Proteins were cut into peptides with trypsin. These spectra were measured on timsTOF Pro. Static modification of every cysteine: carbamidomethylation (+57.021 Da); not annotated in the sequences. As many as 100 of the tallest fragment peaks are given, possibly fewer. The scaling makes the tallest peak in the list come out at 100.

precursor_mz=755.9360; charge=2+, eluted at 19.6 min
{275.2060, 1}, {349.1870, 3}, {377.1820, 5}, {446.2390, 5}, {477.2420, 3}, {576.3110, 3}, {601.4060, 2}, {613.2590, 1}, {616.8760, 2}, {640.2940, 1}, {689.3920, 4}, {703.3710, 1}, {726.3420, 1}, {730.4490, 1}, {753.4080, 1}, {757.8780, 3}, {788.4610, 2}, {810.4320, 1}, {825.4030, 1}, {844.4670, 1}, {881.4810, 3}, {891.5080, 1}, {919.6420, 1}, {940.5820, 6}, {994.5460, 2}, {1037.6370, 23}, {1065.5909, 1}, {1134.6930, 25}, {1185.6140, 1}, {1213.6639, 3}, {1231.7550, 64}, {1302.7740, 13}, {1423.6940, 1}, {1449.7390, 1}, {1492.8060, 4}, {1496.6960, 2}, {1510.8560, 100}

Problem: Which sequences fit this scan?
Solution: (pyro)-QPAPPPPLEAAALKK (99%)

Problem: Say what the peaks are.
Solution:
- 275.21: y2
- 601.41: y6
- 730.45: y7
- 940.58: y9
- 1037.64: y10
- 1134.69: y11
- 1231.76: y12
- 1302.77: y13
- 377.18: b4
- 349.19: a4
- 1510.86: parent

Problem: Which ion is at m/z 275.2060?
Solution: m/z 275.2060 is identified as y2, representing the last 2 residues (KK), charge 1+.

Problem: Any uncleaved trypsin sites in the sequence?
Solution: Missed cleavages: 1; C-terminal to K14.

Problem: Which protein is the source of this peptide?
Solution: Kinectin (Ktn1, Q61595), residues 151 to 165.